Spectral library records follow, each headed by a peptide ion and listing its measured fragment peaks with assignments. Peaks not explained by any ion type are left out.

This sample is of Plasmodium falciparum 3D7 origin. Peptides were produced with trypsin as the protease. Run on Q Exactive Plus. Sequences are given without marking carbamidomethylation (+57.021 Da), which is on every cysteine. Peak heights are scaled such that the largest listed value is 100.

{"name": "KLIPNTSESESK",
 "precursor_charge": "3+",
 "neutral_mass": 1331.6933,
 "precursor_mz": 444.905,
 "msms": [[101.108, 9, "a1"], [102.056, 22, "immonium E"], [129.103, 79, "y1-H2O"], [130.087, 19, "y1-NH3"], [147.113, 30, "y1"], [171.076, 10, "int TS-H2O"], [189.087, 13, "int TS"], [199.072, 16, "int SE-H2O"], [212.103, 37, "int PN"], [216.135, 19, "y2-H2O"], [217.082, 20, "int SE"], [224.176, 7, "b2-H2O"], [225.160, 16, "b2-NH3"], [234.145, 100, "y2"], [242.187, 11, "b2"], [295.140, 10, "int PNT-H2O"], [304.114, 8, "int SES"], [313.151, 10, "int PNT"], [327.275, 13, "a3"], [337.260, 26, "b3-H2O"], [338.245, 16, "b3-NH3"], [345.177, 22, "y3-H2O"], [355.271, 85, "b3"], [363.188, 11, "y3"], [432.211, 8, "y4-H2O"], [450.221, 74, "y4"], [452.324, 19, "b4"], [480.717, 18, "y9-H2O^2"], [489.721, 6, "y9^2"], [549.342, 12, "b5-NH3"], [561.251, 27, "y5-H2O"], [566.367, 34, "b5"], [579.263, 64, "y5"], [648.284, 6, "y6-H2O"], [649.401, 14, "b6-H2O"], [666.295, 53, "y6"], [667.414, 12, "b6"], [767.343, 19, "y7"], [863.376, 7, "y8-H2O"], [864.360, 5, "y8-NH3"], [881.382, 6, "y8"]]}
Probability correct: 99%

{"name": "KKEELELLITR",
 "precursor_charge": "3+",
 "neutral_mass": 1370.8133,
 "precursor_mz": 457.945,
 "msms": [[102.056, 28, "immonium E"], [129.103, 75, "b2^2"], [175.119, 64, "y1"], [276.168, 33, "y2"], [389.251, 100, "y3"], [502.336, 87, "y4"], [615.426, 43, "y5"], [757.413, 17, "b6"], [870.493, 18, "b7"]]}
Probability correct: 99%

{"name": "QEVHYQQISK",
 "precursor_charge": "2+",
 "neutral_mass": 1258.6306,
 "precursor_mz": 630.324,
 "msms": [[101.072, 12, "a1"], [110.072, 29, "immonium H"], [129.103, 31, "y1-H2O"], [130.087, 16, "y1-NH3"], [136.076, 6, "immonium Y"], [147.113, 27, "y1"], [216.135, 18, "y2-H2O"], [230.114, 13, "a2"], [234.145, 57, "y2"], [237.135, 7, "int VH"], [240.098, 21, "b2-H2O"], [241.082, 7, "b2-NH3"], [242.150, 7, "int QI"], [258.109, 23, "b2"], [292.130, 5, "int YQ"], [339.166, 13, "b3-H2O"], [347.230, 13, "y3"], [357.177, 9, "b3"], [384.178, 6, "b6-H2O^2"], [384.672, 5, "b6-NH3^2"], [420.188, 6, "int YQQ"], [448.206, 16, "b7-H2O^2"], [452.239, 30, "y7^2"], [458.260, 5, "y4-NH3"], [475.288, 7, "y4"], [476.226, 10, "b4-H2O"], [477.211, 24, "b4-NH3"], [494.234, 6, "b4"], [501.774, 14, "y8^2"], [586.320, 7, "y5-NH3"], [603.347, 14, "y5"], [621.318, 74, "parent-H2O^2"], [621.813, 100, "parent-NH3^2"], [639.290, 7, "b5-H2O"], [640.274, 12, "b5-NH3"], [657.301, 8, "b5"], [766.411, 40, "y6"], [768.329, 19, "b6-NH3"], [785.361, 10, "b6"], [895.409, 12, "b7-H2O"], [896.392, 29, "b7-NH3"], [903.472, 29, "y7"], [913.421, 11, "b7"], [1002.540, 19, "y8"], [1009.479, 15, "b8-NH3"]]}
Probability correct: 99%